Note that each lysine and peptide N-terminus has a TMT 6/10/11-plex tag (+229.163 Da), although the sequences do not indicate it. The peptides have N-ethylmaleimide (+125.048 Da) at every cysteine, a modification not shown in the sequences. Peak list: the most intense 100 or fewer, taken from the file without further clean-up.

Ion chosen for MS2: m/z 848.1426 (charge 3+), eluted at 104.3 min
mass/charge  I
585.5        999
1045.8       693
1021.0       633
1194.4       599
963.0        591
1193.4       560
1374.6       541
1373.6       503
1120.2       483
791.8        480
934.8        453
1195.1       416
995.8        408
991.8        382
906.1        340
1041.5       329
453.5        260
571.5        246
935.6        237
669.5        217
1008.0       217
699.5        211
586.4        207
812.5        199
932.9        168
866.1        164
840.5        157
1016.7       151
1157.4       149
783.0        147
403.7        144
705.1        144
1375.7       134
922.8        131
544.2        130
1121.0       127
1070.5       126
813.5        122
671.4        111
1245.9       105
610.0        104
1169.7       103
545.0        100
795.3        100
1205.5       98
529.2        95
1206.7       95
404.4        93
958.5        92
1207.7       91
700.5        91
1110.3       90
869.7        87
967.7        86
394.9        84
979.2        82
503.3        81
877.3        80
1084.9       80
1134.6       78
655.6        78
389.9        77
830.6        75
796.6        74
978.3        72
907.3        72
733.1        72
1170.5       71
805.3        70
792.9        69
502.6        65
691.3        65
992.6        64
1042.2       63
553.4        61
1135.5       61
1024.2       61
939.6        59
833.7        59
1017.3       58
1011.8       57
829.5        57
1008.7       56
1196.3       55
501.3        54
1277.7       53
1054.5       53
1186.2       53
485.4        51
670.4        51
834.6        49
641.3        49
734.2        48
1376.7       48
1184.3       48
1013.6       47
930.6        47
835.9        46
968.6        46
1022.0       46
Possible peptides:
1. D(-18.01)MAGLLKPAACTMLVSSLR - 85%
PTMs: dehydration on D1; Intensity explained: 34%; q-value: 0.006; Order taken from the database: D1-A3, P8-A9, C11-T12, S16-R19
Fragment annotation:
585.5,b7++
1374.6,y12 13C
1373.6,y12
934.8,b13++
991.8,b14++
1041.5,b15++
669.5,b9++
1008.0,y16++
699.5,b5
812.5,b6
866.1,y13++
705.1,b10++
922.8,y14++
813.5,b6 13C
671.4,a5
1169.7,b7
1205.5,y10
529.2,b3
700.5,b5 13C
869.7,b12++
979.2,y15++
1134.6,y9
1170.5,b7 13C
805.3,y7
1135.5,y9 13C
501.3,a3

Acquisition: Source organism: Mus musculus. Proteolysis was carried out with trypsin. Tandem mass spectra were obtained on LTQ Orbitrap Velos by means of CID fragmentation. Expect fragment mass errors of up to 0.5 m/z.